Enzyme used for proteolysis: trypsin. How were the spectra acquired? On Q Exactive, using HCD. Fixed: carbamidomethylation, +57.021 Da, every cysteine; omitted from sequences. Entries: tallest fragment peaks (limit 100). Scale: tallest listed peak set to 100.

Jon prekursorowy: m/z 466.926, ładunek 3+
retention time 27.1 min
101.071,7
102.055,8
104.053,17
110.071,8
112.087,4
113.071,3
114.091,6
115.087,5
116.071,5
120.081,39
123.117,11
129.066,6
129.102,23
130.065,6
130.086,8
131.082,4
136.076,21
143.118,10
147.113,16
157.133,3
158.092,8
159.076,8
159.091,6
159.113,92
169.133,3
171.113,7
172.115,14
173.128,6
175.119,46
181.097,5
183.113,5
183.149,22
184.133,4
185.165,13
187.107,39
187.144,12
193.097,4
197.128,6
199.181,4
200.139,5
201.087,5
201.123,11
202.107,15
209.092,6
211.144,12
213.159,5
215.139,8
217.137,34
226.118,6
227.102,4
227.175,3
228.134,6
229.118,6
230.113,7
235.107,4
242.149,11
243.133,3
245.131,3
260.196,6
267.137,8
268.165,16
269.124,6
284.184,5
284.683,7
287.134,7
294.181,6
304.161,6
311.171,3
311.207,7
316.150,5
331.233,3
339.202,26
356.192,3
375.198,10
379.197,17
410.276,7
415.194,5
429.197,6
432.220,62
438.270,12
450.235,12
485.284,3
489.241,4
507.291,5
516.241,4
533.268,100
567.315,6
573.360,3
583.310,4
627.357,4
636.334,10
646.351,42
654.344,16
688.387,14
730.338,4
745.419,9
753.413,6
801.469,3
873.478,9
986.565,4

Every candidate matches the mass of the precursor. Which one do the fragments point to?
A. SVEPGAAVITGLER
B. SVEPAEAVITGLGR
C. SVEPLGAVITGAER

Option: C; peptide: SVEPLGAVITGAER. b and y ions with a match: 6 for A, 4 for B and 15 for C.

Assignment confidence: 0.99
Assigned peaks: y1 = 175.119, y2 = 304.161, y3 = 375.198, y4 = 432.220, y5 = 533.268, y5++ = 267.137, y6 = 646.351, y7 = 745.419, y9 = 873.478, y10 = 986.565, b2 = 187.107, b3 = 316.150, b6 = 583.310, b7 = 654.344, b8 = 753.413, y1-NH3 = 158.092, y2-NH3 = 287.134, y4-NH3 = 415.194, y5-NH3 = 516.241, b7-H2O = 636.334, a2 = 159.113, int GA-CO = 101.071, int GA = 129.066, int TG-CO = 131.082, int LG-CO = 143.118, int TG = 159.076, int LG = 171.113, int PL-CO = 183.149, int VI-CO = 185.165, int IT-CO = 187.144, int IT-H2O = 197.128, int AE = 201.087, int VE-CO = 201.123, int EP-H2O = 209.092, int PL = 211.144, int VI = 213.159, int IT = 215.139, int EP = 227.102, int GAV = 228.134, int VE = 229.118, int TGA = 230.113, int LGA = 242.149, int PLG = 268.165, int PLGA = 339.202, int PLGAV = 438.270, imm E = 102.055, imm R-NH3 = 112.087